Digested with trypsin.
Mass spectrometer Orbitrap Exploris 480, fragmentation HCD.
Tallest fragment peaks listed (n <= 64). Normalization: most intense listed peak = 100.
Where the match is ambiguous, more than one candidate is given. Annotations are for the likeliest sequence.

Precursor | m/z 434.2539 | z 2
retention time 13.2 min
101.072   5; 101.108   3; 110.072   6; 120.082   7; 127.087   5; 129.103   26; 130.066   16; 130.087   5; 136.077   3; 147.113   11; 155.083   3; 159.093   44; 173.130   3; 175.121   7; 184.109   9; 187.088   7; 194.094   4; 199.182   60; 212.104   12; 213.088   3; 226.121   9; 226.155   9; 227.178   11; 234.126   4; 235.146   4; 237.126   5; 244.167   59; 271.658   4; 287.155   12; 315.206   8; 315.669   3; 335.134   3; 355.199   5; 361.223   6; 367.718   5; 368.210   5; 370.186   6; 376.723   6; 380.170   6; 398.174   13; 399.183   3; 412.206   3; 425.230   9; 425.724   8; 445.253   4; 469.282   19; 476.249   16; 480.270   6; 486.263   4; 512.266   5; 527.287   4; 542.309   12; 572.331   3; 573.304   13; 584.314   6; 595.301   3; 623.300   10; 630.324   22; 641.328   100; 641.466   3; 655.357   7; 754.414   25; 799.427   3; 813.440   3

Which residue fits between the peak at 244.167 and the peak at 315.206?
The gap comes to 71.039. The residue that fits is alanine (A), residue mass 71.037.

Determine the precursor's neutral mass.
Subtract 1.00728 from the m/z and multiply the result by 2: 866.493 Da.

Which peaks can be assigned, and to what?
147.113 (y1+), 244.167 (y2+), 315.206 (y3+), 527.287 (y5+), 584.314 (y6+), 641.328 (y7+), 754.414 (y8+), 227.178 (b2+), 129.103 (y1-H2O+), 130.087 (y1-NH3+), 226.155 (y2-H2O+), 199.182 (a2+), 127.087 (int(GP-CO)), 155.083 (int(GP)), 212.104 (int(GGP)), 213.088 (int(PD)), 101.108 (immonium K)

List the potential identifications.
LLGGPDAPK 0.99
Looks chimeric with: KATQGWGPDSVR (3+), giving 175.121 (y1+), 361.223 (y3+), 476.249 (y4+), 573.304 (y5+), 630.324 (y6+)